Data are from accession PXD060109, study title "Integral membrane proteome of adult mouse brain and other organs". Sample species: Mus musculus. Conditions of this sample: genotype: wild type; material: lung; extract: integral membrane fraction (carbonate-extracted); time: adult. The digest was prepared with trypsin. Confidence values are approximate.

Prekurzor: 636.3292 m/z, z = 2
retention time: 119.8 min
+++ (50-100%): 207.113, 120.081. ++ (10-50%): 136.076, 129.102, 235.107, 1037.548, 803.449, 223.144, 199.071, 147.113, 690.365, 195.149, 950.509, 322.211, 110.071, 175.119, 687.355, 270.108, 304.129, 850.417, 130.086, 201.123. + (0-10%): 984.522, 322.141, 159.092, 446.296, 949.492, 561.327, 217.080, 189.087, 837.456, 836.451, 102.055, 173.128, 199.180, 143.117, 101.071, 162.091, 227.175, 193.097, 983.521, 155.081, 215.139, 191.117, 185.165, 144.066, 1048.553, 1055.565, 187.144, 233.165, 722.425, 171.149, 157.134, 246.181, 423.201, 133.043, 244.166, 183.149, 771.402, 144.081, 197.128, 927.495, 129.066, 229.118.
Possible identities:
* SFSFLEDSLVK	99%
Mods: none
Elemental formula: C59H90N12O19
Share of listed intensity explained: 53%
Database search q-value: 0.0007
Source protein: Dimethylaniline monooxygenase [N-oxide-forming] 2 (Fmo2, Q8K2I3)
Specificity: one end was not made by the enzyme
Residues whose order the peaks leave open: S1-F2, S8-L9
Peak labels:
102.055,Imm-E
120.081,Imm-F
129.102,y1-H2O
130.086,y1-NH3
147.113,y1
173.128,int SL-CO
201.123,int SL
207.113,a2
235.107,b2
246.181,y2
304.129,b3-H2O
322.141,b3
446.296,y4
561.327,y5
690.365,y6
803.449,y7
950.509,y8
1037.548,y9